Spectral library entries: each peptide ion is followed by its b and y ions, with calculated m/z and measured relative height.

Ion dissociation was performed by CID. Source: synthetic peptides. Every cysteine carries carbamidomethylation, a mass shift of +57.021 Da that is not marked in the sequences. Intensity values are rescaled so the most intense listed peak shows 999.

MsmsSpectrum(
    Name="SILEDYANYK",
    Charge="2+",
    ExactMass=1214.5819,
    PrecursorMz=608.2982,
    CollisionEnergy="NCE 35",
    peaks=[
    (201.123, 220, "b2"),
    (310.176, 70, "y2"),
    (314.207, 150, "b3"),
    (424.219, 150, "y3"),
    (443.250, 100, "b4"),
    (495.256, 150, "y4"),
    (508.240, 939, "y8++"),
    (558.277, 80, "b5"),
    (564.782, 30, "y9++"),
    (658.320, 160, "y5"),
    (721.340, 50, "b6"),
    (773.346, 450, "y6"),
    (792.377, 60, "b7"),
    (902.389, 589, "y7"),
    (906.420, 50, "b8"),
    (1015.473, 999, "y8"),
    (1069.484, 30, "b9")
]
)

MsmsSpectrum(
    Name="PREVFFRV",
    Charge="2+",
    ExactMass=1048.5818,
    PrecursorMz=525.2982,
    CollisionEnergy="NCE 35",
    peaks=[
    (241.640, 10, "b4++"),
    (254.161, 160, "b2"),
    (274.187, 30, "y2"),
    (284.666, 10, "y4++"),
    (315.174, 20, "b5++"),
    (383.204, 80, "b3"),
    (388.708, 40, "b6++"),
    (398.721, 10, "y6++"),
    (421.256, 60, "y3"),
    (466.759, 999, "b7++"),
    (482.272, 170, "b4"),
    (568.324, 100, "y4"),
    (629.341, 170, "b5"),
    (667.393, 200, "y5"),
    (776.409, 190, "b6"),
    (796.435, 310, "y6"),
    (932.510, 70, "b7")
]
)

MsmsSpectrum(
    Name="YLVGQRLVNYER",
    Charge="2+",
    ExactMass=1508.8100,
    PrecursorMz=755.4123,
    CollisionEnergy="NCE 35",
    peaks=[
    (277.155, 284, "b2"),
    (304.162, 49, "y2"),
    (376.223, 37, "b3"),
    (415.748, 12, "b7++"),
    (433.245, 25, "b4"),
    (467.225, 136, "y3"),
    (475.264, 37, "y7++"),
    (522.303, 37, "b9++"),
    (539.294, 62, "y8++"),
    (561.303, 25, "b5"),
    (567.804, 62, "y9++"),
    (581.268, 358, "y4"),
    (603.835, 25, "b10++"),
    (617.339, 173, "y10++"),
    (668.356, 37, "b11++"),
    (673.881, 86, "y11++"),
    (680.336, 407, "y5"),
    (717.404, 296, "b6"),
    (793.420, 555, "y6"),
    (830.488, 123, "b7"),
    (929.557, 370, "b8"),
    (949.521, 25, "y7"),
    (1043.600, 358, "b9"),
    (1077.580, 25, "y8"),
    (1134.601, 25, "y9"),
    (1206.663, 173, "b10"),
    (1233.670, 12, "y10"),
    (1335.706, 999, "b11")
]
)

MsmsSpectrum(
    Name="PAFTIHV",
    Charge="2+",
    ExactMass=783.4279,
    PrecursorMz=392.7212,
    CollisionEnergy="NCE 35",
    peaks=[
    (118.086, 20, "y1"),
    (169.097, 280, "b2"),
    (235.142, 10, "y4++"),
    (255.145, 180, "y2"),
    (316.166, 80, "b3"),
    (334.182, 999, "b6++"),
    (344.195, 130, "y6++"),
    (368.229, 70, "y3"),
    (417.213, 40, "b4"),
    (469.277, 120, "y4"),
    (530.297, 130, "b5"),
    (616.345, 839, "y5"),
    (667.356, 110, "b6"),
    (687.382, 220, "y6")
]
)

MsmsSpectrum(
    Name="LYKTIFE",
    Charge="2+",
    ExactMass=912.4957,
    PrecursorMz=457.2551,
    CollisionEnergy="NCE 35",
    peaks=[
    (148.060, 100, "y1"),
    (277.155, 300, "b2"),
    (295.129, 230, "y2"),
    (310.194, 20, "b5++"),
    (383.729, 110, "b6++"),
    (400.713, 40, "y6++"),
    (405.250, 60, "b3"),
    (408.213, 50, "y3"),
    (506.297, 10, "b4"),
    (509.261, 50, "y4"),
    (619.381, 160, "b5"),
    (637.356, 999, "y5"),
    (766.450, 340, "b6"),
    (800.419, 180, "y6")
]
)

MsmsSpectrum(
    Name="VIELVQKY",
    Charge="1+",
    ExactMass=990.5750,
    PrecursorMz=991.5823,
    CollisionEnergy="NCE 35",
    peaks=[
    (310.176, 70, "y2"),
    (342.202, 589, "b3"),
    (438.235, 290, "y3"),
    (455.286, 879, "b4"),
    (537.303, 270, "y4"),
    (554.355, 999, "b5"),
    (650.387, 460, "y5"),
    (682.413, 689, "b6"),
    (779.430, 290, "y6"),
    (810.508, 629, "b7"),
    (892.514, 40, "y7")
]
)

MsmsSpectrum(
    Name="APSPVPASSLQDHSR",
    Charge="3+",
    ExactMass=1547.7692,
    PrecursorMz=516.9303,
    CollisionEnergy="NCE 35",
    peaks=[
    (169.097, 65, "b2"),
    (256.129, 109, "b3"),
    (399.210, 65, "y3"),
    (452.250, 43, "b5"),
    (500.744, 22, "y9++"),
    (549.303, 825, "b6"),
    (598.805, 87, "y11++"),
    (642.295, 22, "y5"),
    (647.331, 999, "y12++"),
    (690.847, 912, "y13++"),
    (739.373, 43, "y14++"),
    (1097.533, 22, "y10")
]
)

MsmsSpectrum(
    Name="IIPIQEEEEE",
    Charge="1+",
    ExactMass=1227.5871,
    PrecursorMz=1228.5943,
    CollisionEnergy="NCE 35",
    peaks=[
    (565.371, 20, "b5"),
    (664.231, 10, "y5"),
    (694.413, 40, "b6"),
    (792.289, 30, "y6"),
    (823.456, 70, "b7"),
    (905.373, 10, "y7"),
    (952.499, 130, "b8"),
    (1002.426, 999, "y8"),
    (1081.541, 390, "b9"),
    (1115.510, 20, "y9")
]
)

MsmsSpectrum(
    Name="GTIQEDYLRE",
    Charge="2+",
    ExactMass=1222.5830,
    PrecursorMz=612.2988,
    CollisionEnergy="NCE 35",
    peaks=[
    (304.162, 320, "y2"),
    (348.172, 10, "y5++"),
    (400.219, 80, "b4"),
    (412.693, 20, "y6++"),
    (417.246, 220, "y3"),
    (476.722, 160, "y7++"),
    (533.264, 559, "y8++"),
    (538.772, 999, "b9++"),
    (580.309, 160, "y4"),
    (583.788, 50, "y9++"),
    (644.289, 60, "b6"),
    (695.336, 270, "y5"),
    (807.352, 100, "b7"),
    (824.378, 470, "y6"),
    (920.436, 240, "b8"),
    (952.437, 260, "y7"),
    (1065.521, 20, "y8"),
    (1076.537, 130, "b9")
]
)

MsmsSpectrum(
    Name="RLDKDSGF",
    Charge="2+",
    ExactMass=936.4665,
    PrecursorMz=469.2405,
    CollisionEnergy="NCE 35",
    peaks=[
    (166.086, 377, "y1"),
    (223.108, 244, "y2"),
    (270.192, 133, "b2"),
    (310.140, 244, "y3"),
    (314.674, 333, "b5++"),
    (334.648, 22, "y6++"),
    (358.190, 400, "b6++"),
    (385.219, 777, "b3"),
    (386.701, 511, "b7++"),
    (391.190, 67, "y7++"),
    (425.167, 289, "y4"),
    (513.314, 377, "b4"),
    (553.262, 377, "y5"),
    (628.341, 999, "b5"),
    (668.289, 111, "y6"),
    (715.373, 200, "b6"),
    (772.395, 155, "b7"),
    (781.373, 89, "y7")
]
)